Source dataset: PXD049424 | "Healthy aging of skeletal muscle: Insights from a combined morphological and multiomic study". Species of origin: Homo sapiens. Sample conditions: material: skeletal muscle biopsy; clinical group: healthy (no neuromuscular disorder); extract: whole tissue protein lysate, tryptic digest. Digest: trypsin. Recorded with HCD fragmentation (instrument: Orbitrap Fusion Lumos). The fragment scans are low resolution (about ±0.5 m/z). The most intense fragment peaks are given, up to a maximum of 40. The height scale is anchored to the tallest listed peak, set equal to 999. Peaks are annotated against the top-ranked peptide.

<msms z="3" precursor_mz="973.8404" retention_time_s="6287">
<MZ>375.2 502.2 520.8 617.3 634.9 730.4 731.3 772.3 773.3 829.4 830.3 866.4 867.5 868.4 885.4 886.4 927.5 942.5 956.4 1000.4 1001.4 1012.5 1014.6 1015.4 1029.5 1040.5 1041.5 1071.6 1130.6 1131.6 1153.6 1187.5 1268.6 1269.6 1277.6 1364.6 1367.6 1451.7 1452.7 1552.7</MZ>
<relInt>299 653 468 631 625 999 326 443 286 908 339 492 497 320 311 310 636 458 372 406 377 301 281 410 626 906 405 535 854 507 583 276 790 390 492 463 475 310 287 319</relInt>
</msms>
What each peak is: 502.2 = y4, 617.3 = y5, 730.4 = y6, 829.4 = y7, 942.5 = y8, 1029.5 = y9, 1130.6 = y10, 1277.6 = y11, 1364.6 = y12, 1451.7 = y13, 1552.7 = y14, 927.5 = b9, 1040.5 = b10, 520.8 = b10²⁺, 1153.6 = b11, 1268.6 = b12, 634.9 = b12²⁺, 1367.6 = b13, 731.3 = y6 iso1, 830.3 = y7 iso1, 1041.5 = b10 iso1, 1131.6 = y10 iso1, 1269.6 = b12 iso1, 1452.7 = y13 iso1
Top candidate: VDGEIRDAAIIDVTSSFTSLVLDNVNR
Confidence: very strong, 99%
Modifications: none
Calculated monoisotopic mass: 2918.4985 Da
Source protein: Titin (TTN, Q8WZ42)
Residues: 23906-23932
Taxon: Homo sapiens